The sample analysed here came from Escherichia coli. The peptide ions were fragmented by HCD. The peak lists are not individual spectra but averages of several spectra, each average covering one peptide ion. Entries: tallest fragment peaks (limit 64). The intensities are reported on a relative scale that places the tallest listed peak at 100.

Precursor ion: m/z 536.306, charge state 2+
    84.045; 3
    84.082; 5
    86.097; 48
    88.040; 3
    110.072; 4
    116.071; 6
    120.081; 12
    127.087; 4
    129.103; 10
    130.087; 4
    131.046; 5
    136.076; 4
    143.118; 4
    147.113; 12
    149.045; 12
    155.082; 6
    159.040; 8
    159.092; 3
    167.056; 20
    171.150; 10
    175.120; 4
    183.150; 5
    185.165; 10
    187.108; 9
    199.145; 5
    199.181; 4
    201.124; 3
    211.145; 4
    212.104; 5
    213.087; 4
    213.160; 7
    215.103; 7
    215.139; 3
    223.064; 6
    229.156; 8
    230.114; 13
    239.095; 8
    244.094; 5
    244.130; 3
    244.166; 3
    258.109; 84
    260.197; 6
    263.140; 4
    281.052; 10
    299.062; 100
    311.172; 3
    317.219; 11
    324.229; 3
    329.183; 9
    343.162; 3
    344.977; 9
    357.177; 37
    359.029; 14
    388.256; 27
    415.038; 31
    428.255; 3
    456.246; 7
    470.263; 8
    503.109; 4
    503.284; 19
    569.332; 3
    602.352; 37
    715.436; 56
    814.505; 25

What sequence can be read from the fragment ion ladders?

Taking the precursor at m/z 536.306 with its charge of 2+, we get a neutral mass of 1070.597 Da.

y ladder, read from the C-terminal end, beginning with water plus a proton (19.018):
y1 147.113: +128.095 = K
y2 260.197: +113.084 = L/I
y3 317.219: +57.022 = G
y4 388.256: +71.037 = A
y5 503.284: +115.028 = D
y6 602.352: +99.068 = V
y7 715.436: +113.084 = L/I
y8 814.505: +99.069 = V
MH+ exceeds the last y ion by 257.10, corresponding to a gap that may be A + W, or E + Q (this step gives no order)

b ions: N-terminus first, starting mass one proton (1.007):
b1 159.040: +158.033 = D with the terminal +43.01
b2 258.109: +99.069 = V
b3 357.177: +99.068 = V
b4 470.263: +113.086 = L/I
b5 569.332: +99.069 = V

The peptide [Carbamyl]-DVVLVDAGLK is the match, with a theoretical mass of 1070.597 Da. Note that the steps do not separate L from I.

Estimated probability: 99%
Annotation: K-17 immonium (84.08), L/I immonium (86.10), D immonium (88.04), y(1)-18 (129.10), y(1)-17 (130.09), a(1) (131.05), y(1) (147.11), b(1) (159.04), internal VV-28 (171.15), internal VL-28 (185.17), internal VD-28 (187.11), internal VV (199.15), internal VL (213.16), internal VD (215.10), a(2) (230.11), internal DAG (244.09), b(2) (258.11), y(2) (260.20), y(3) (317.22), a(3) (329.18), internal VDAG (343.16), b(3) (357.18), y(4) (388.26), b(4) (470.26), y(5) (503.28), b(5) (569.33), y(6) (602.35), y(7) (715.44), y(8) (814.51)